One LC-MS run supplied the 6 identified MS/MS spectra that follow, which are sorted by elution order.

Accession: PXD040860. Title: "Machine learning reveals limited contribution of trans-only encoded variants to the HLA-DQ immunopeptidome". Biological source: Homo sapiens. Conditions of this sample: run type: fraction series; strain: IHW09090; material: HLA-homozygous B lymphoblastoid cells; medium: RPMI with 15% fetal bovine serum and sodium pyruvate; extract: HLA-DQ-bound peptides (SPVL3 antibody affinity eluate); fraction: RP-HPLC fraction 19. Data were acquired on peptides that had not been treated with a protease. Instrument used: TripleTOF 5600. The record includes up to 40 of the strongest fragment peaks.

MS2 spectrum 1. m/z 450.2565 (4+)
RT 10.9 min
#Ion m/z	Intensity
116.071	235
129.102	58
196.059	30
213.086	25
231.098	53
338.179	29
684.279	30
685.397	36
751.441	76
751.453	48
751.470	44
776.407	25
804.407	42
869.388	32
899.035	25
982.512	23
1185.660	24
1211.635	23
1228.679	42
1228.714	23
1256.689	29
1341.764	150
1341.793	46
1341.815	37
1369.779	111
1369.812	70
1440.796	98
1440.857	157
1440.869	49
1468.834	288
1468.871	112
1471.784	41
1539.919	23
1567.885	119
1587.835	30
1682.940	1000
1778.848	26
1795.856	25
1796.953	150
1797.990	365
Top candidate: LFRENGSKPRAIVVDP [very likely, 90%]
Labelled peaks: 116.071 (y1), 213.086 (y2-H2O), 231.098 (y2), 685.397 (b12^2), 751.441 (y7-H2O), 776.407 (a7), 804.407 (b7), 1185.660 (b10), 1256.689 (b11), 1369.779 (b12), 1440.857 (a13), 1468.834 (b13), 1539.919 (a14), 1567.885 (b14), 1682.940 (b15)

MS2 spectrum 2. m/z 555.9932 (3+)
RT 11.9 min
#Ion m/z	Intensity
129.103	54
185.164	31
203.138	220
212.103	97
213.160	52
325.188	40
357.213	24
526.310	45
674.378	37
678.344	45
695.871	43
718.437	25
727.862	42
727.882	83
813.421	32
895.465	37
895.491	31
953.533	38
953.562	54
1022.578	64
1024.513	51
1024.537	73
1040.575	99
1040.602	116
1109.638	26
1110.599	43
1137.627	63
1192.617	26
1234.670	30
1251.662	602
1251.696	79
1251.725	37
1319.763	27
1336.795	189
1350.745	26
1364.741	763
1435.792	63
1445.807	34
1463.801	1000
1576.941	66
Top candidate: VKELQRQASPNIVIA [near certain, 99%]
Labelled peaks: 203.138 (y2), 325.188 (internal-PNI), 357.213 (b3), 526.310 (internal-LQRQ), 674.378 (b12-NH3^2), 895.491 (y9-NH3), 953.562 (b8), 1022.578 (b9-H2O), 1040.575 (b9), 1109.638 (a10), 1137.627 (b10), 1234.670 (b11-NH3), 1251.696 (b11), 1364.741 (b12), 1445.807 (b13-H2O), 1576.941 (b14)

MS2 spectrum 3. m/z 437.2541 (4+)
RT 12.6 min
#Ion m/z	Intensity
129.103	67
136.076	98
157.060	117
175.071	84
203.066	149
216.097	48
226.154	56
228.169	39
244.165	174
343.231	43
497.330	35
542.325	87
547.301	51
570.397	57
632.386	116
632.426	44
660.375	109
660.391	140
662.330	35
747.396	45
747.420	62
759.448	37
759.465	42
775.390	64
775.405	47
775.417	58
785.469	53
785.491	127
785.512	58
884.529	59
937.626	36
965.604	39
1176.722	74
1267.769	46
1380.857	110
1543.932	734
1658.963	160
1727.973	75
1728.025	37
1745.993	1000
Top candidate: SDYIRGGIVSQVKVPK [near certain, 99%]
Labelled peaks: 129.103 (y1-H2O), 136.076 (imm Y), 175.071 (a2), 203.066 (b2), 226.154 (y2-H2O), 244.165 (y2), 343.231 (y3), 570.397 (y5), 785.491 (y7), 1267.769 (y12), 1380.857 (y13), 1543.932 (y14), 1658.963 (y15), 1745.993 (parent)

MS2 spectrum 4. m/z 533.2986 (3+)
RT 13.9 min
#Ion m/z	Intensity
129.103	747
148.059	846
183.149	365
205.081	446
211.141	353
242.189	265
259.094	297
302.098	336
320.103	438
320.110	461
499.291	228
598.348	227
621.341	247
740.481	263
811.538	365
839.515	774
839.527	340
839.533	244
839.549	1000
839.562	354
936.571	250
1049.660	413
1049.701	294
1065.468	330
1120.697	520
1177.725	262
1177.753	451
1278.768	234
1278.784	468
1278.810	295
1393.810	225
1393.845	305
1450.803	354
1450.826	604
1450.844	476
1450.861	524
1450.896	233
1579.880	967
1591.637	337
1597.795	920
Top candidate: IKVDKGVVPLAGTDGE [near certain, 99%]
Labelled peaks: 148.059 (y1), 205.081 (y2), 242.189 (b2), 302.098 (y3-H2O), 320.110 (y3), 740.481 (b7), 811.538 (a8), 839.533 (b8), 936.571 (b9), 1049.660 (b10), 1120.697 (b11), 1177.725 (b12), 1278.784 (b13), 1393.810 (b14), 1450.826 (b15)

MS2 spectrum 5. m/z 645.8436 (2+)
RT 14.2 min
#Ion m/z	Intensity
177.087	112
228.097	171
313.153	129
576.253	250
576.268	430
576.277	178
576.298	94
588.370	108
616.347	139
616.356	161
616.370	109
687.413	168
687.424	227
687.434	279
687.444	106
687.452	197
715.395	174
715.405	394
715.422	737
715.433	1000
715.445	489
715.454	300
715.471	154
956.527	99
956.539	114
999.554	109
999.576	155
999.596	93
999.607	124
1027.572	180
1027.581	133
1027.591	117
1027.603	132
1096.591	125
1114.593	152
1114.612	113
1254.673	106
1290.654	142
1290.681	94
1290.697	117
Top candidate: GLFRAAVPSGASTG [very likely, 90%]
Labelled peaks: 177.087 (y2), 313.153 (internal-PSGA), 576.268 (y7), 616.356 (b6), 687.434 (a7), 715.422 (b7), 956.527 (b10), 999.576 (a11), 1027.572 (b11), 1096.591 (b12-H2O), 1114.593 (b12), 1290.681 (parent)

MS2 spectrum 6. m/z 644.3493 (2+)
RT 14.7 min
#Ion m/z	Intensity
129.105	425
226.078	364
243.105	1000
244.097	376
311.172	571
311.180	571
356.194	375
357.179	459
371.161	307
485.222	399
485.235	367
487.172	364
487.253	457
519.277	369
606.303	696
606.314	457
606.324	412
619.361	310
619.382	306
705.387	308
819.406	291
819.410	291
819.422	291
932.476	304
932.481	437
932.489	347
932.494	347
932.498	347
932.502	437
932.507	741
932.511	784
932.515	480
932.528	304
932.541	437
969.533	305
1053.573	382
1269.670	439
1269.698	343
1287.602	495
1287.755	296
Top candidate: ANGILNVSAVDKS [near certain, 99%]
Labelled peaks: 226.078 (b3-NH3), 243.105 (b3), 356.194 (b4), 519.277 (y5), 606.314 (y6), 705.387 (y7), 819.422 (y8), 932.507 (y9)